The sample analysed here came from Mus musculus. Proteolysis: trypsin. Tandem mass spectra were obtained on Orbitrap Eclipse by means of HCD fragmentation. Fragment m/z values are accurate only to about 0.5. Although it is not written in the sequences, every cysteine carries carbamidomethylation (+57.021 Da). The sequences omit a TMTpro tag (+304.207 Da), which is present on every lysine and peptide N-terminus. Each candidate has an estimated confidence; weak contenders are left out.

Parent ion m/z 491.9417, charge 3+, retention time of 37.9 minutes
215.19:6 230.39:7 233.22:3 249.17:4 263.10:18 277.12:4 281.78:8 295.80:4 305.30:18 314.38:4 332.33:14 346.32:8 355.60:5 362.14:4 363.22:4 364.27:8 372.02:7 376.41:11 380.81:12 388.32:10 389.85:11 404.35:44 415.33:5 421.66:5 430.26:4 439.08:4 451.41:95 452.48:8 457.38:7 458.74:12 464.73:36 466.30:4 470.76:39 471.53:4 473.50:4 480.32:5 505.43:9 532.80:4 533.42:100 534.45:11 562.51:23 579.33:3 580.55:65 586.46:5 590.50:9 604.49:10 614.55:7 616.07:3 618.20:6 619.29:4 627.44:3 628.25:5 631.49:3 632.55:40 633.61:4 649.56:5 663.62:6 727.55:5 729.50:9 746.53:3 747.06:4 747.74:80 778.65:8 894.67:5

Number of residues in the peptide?
Length: 7 residues.

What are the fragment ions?
364.27 -> y3^2 | 376.41 -> a1 | 404.35 -> b1 | 451.41 -> y1 | 452.48 -> y1 iso1 | 505.43 -> a2 | 533.42 -> b2 | 534.45 -> b2 iso1 | 562.51 -> y2-H2O | 580.55 -> y2 | 604.49 -> a3 | 632.55 -> b3 | 633.61 -> b3 iso1 | 727.55 -> y3 | 729.50 -> b4-H2O | 894.67 -> b5

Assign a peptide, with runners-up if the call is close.
VEVDM(+15.99)EK, probability 99%